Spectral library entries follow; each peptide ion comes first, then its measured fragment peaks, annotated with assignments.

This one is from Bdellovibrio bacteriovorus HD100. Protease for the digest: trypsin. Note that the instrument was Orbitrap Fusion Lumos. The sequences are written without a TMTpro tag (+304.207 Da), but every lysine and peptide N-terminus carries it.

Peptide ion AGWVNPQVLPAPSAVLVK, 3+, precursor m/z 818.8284
226.118 32
226.815 60
226.831 26
230.170 18
294.693 18
305.214 28 whole tag
323.225 37
325.186 19 int PQV
351.715 15
360.234 13
388.288 16
451.319 88 y1
452.773 21
520.778 13
548.373 25
550.387 48 y2
578.826 15
580.698 19
604.040 40
606.378 34
619.352 31 b3
627.719 56
663.472 42 y3
665.415 18
702.420 38
703.755 41
709.431 26
718.419 44 b4
746.442 46
832.462 100 b5
904.544 22
941.076 14
1017.652 33 y7
1055.131 16
1055.633 32
1113.598 20
1119.654 18
1148.122 13
1156.647 14 b8
1185.757 29 y9
Match confidence: 0.99

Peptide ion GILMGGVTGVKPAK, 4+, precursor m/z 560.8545
226.829 4
230.170 7
240.134 3 int GVT-H2O
246.090 5 int MGG
258.144 6 int GVT
297.155 4
305.214 26 whole tag
310.208 18 y3^2
315.165 4 int GGVT
360.226 6
362.236 10 b1
388.287 35
388.736 15
405.314 4
417.247 9
447.324 10 a2
451.320 26 y1
461.304 20
475.319 45 b2
517.305 8
522.356 18 y2
526.359 31 y4^2
575.893 9 y5^2
588.403 87 b3
604.404 25 y6^2
618.406 4
619.409 100 y3
654.928 38 y7^2
662.450 4
690.446 25 int TGVK
719.443 24 b4
761.484 6 y10^2
776.464 17 b5
833.486 75 b6
903.557 4
904.560 5 a7
932.553 9 b7
1150.714 3
1152.732 3
1153.729 4
Match confidence: 0.99

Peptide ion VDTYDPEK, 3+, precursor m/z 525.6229
226.813 6
226.829 6
230.169 9
305.213 9 whole tag
339.210 8 y3^2
376.286 5 a1
388.286 4
404.282 4 b1
424.287 13
451.319 21 y1
452.280 6
481.309 6
493.319 100
517.804 5
519.309 8 b2
534.356 7
580.361 9 y2
620.357 10 b3
677.415 8 y3
681.425 4
707.394 7
708.391 7
708.901 11
710.405 9
756.463 4
824.497 28
828.503 15
830.511 26
831.512 26
888.494 11
889.492 12
894.509 12
895.508 13
1252.649 7
1254.643 4
1256.653 6
1258.672 5
1260.680 4
1262.682 4
1264.685 6
Match confidence: 0.99

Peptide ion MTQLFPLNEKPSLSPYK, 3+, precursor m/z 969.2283
226.819 62
230.170 35
305.213 31 whole tag
388.287 26
408.260 14 a1
436.254 41 b1
451.319 45 y1
508.341 16
537.302 22 b2
552.375 9
579.377 15
608.917 13
609.420 13
658.951 13
665.361 57 b3
711.435 98 y3
722.981 12
750.453 12 a4
764.472 21 y8^2
778.443 79 b4
798.465 52 y4
886.526 30 int PLNEK
892.029 10
892.530 13
897.516 23 b10-NH3^2
906.021 52 b10^2
925.511 100 b5
991.083 25 y12^2
991.584 38 y12^2 isotope
998.572 20
1033.606 9
1064.620 13 y13^2
1095.634 86 y7
1098.624 17
1372.789 12
1373.271 20
1378.746 10 b9
1822.023 10
1825.055 9
2981.625 9
Match confidence: 0.99